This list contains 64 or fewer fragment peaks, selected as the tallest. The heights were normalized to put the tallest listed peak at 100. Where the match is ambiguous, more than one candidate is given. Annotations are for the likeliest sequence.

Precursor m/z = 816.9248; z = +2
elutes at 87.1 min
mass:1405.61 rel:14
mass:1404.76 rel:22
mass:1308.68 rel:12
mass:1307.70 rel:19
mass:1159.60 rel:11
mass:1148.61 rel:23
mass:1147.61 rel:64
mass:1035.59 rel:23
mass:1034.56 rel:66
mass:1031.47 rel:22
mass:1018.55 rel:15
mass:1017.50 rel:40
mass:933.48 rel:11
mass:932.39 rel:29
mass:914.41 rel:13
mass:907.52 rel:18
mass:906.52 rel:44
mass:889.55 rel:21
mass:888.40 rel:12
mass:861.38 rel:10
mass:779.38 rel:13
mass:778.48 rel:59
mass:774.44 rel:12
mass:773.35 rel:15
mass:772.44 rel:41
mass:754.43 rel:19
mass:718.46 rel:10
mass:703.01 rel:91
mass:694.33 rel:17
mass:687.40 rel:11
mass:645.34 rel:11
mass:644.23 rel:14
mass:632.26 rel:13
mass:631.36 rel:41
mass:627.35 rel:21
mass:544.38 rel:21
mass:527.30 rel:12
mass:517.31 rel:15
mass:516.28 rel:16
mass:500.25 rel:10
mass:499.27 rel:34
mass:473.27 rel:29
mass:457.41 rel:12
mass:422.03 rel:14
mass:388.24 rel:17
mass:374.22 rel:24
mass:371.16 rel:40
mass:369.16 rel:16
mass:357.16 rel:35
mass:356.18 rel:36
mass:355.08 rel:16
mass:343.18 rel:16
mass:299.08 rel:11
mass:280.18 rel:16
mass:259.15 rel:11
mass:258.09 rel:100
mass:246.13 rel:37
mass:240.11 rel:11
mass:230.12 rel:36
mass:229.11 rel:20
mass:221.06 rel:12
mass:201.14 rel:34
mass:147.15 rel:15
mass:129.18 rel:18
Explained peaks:
  147.15 y1 +K
  246.13 y2 +V
  374.22 y3 +Q
  473.27 y4 +V
  544.38 y5 +A
  631.36 y6 +S
  778.48 y7 +F
  906.52 y8 +Q
  1034.56 y9 +Q
  1147.61 y10 +I
  1307.70 y11 +C[+57.0215]
  1404.76 y12 +P
  703.01 y12++
  229.11 b2 +VE
  129.18 y1-H2O
  356.18 y3-H2O
  527.30 y5-NH3
  1017.50 y9-NH3
  201.14 a2
  632.26 y6 M+1
  779.38 y7 M+1
  907.52 y8 M+1
  1018.55 y9-NH3 M+1
  1035.59 y9 M+1
  1148.61 y10 M+1
  1308.68 y11 M+1
  1405.61 y12 M+1
Candidate: VEPC[+57.0215]IQQFSAVQVK (confidence 99%)
Molecular formula: C72H117N19O22S
Theoretical neutral mass: 1631.8341 Da
Precursor error: +0.6 ppm
Intensity explained: 53%
Bond coverage: 12 of 13
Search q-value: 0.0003
Protein match: Polygalacturonase-2 (PG2, P05117)
Protein positions: 365-378
Organism: Solanum lycopersicum
Neutral mass: 1631.835 Da
Order not fixed by the main ion series: V1-E2

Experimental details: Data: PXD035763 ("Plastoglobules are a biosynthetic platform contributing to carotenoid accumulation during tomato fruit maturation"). Biological source: Solanum lycopersicum. Sample details: strain: Micro-Tom; material: fruit plastoglobules. The protease used was trypsin. The instrument was Orbitrap Exploris 480. Fragment tolerance: 0.5 m/z.